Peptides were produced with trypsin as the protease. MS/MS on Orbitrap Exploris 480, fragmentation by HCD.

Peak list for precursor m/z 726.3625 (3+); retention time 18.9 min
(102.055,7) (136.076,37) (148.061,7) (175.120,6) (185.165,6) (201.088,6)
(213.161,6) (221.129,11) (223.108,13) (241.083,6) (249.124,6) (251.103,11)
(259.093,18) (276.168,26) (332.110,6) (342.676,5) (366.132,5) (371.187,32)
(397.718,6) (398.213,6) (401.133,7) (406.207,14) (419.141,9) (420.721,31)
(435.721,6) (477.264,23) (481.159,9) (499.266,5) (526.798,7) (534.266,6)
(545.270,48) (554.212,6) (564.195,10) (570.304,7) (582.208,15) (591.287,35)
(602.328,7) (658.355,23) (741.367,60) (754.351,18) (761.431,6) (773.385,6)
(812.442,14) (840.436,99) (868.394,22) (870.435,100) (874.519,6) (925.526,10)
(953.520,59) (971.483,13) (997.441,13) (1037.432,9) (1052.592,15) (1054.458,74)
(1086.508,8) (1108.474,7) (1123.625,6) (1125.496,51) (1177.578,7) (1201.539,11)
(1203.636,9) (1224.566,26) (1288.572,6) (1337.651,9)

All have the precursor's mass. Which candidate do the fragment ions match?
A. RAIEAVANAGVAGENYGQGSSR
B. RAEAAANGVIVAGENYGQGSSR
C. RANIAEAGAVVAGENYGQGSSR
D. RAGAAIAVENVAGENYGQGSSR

B; RAEAAANGVIVAGENYGQGSSR. Matches (b and y ions) = 15 for A, 23 for B, 15 for C and 15 for D.

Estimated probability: 99%
Assigned peaks: b_9+ 840.436; y_10+ 1054.458; b_8+ 741.367; b_10+ 953.520; y_11+ 1125.496; imm Y 136.076; y_6+ 591.287; b_8++ 371.187; b_9++ 420.721; y_12+ 1224.566; b_10++ 477.264; y_8+ 868.394; y_7+ 754.351; b_11+ 1052.592; y_4+ 406.207; a_9+ 812.442; y_9+ 997.441; a_10+ 925.526; y_13+ 1337.651; y_10-NH3+ 1037.432; y_11-NH3+ 1108.474; imm E 102.055; b_11++ 526.798; b_6+ 570.304; y_1+ 175.120; b_12+ 1123.625; internal VI 213.161; internal AE 201.088; internal VI-CO 185.165; y_5+ 534.266; b_7++ 342.676; b_5+ 499.266
Likely also present: YSDDTPDLPGDTR (2+), giving b_2+ 251.103; y_2+ 276.168; b_3+ 366.132; b_4+ 481.159; y_5+ 545.270; b_5+ 582.208; y_6+ 658.355; y_7+ 773.385; y_8+ 870.435; y_9+ 971.483; y_10+ 1086.508; y_11+ 1201.539; y_12+ 1288.572